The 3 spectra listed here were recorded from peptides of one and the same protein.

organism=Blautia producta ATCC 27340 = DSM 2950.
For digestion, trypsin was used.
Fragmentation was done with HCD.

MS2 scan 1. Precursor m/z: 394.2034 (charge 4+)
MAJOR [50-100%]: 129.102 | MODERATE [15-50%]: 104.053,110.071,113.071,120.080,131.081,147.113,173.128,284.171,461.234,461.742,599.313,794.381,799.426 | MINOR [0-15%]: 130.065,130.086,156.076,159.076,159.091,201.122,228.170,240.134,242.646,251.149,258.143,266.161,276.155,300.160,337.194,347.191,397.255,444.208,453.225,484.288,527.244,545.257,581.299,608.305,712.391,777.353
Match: MGKEETVSLDSLHK
Chance of being right: 0.99
Fragment annotation: 147.11 [y1]; 284.17 [y2]; 397.26 [y3]; 484.29 [y4]; 242.65 [y4²⁺]; 599.31 [y5]; 300.16 [y5²⁺]; 712.39 [y6]; 799.43 [y7]; 129.10 [y1-H2O]; 130.09 [y1-NH3]; 266.16 [y2-H2O]; 581.30 [y5-H2O]; 444.21 [int(GKEE)]; 104.05 [imm(M)]; 110.07 [imm(H)]
Probable second peptide in the scan: GTVKWFNAEK, charge 3, m/z 393.88; its peaks: 159.08 [b2]; 258.14 [b3]; 276.16 [y2]; 347.19 [y3]; 461.23 [y4]; 608.31 [y5]; 794.38 [y6]

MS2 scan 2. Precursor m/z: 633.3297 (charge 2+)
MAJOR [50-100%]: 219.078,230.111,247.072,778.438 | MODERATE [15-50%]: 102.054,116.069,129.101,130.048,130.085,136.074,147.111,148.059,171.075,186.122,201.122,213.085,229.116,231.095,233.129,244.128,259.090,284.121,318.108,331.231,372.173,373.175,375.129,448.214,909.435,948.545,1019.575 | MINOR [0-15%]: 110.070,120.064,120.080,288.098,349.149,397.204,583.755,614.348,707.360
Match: DMAGISFNVLAK
Chance of being right: 0.99
Fragment annotation: 147.11 [y1]; 331.23 [y3]; 778.44 [y7]; 948.55 [y9]; 1019.58 [y10]; 247.07 [b2]; 318.11 [b3]; 375.13 [b4]; 129.10 [y1-H2O]; 130.09 [y1-NH3]; 201.12 [y2-NH3]; 219.08 [a2]; 349.15 [int(SFN)]; 448.21 [int(SFNV)]; 120.08 [imm(F)]

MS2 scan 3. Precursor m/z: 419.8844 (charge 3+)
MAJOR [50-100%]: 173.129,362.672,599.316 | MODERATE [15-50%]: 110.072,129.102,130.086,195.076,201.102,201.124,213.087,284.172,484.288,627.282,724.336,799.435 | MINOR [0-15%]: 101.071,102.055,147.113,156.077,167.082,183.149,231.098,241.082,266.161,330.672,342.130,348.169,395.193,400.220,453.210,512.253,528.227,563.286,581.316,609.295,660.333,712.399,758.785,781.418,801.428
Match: EETVSLDSLHK
Chance of being right: 0.99
Fragment annotation: 147.11 [y1]; 284.17 [y2]; 484.29 [y4]; 599.32 [y5]; 712.40 [y6]; 799.44 [y7]; 400.22 [y7²⁺]; 129.10 [y1-H2O]; 130.09 [y1-NH3]; 266.16 [y2-H2O]; 781.42 [y7-H2O]; 241.08 [b2-H2O]; 342.13 [b3-H2O]; 528.23 [b5-H2O]; 102.06 [a1]; 231.10 [a2]; 453.21 [int(DSLH)]; 110.07 [imm(H)]

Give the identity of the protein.
Helix-turn-helix transcriptional regulator (GXM18_11905, A0ABX6JBJ5).

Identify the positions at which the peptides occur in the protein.
DMAGISFNVLAK (24-35), MGKEETVSLDSLHK (36-49), EETVSLDSLHK (39-49).

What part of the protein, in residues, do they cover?
Sequence coverage is 37% (26 of 71 residues).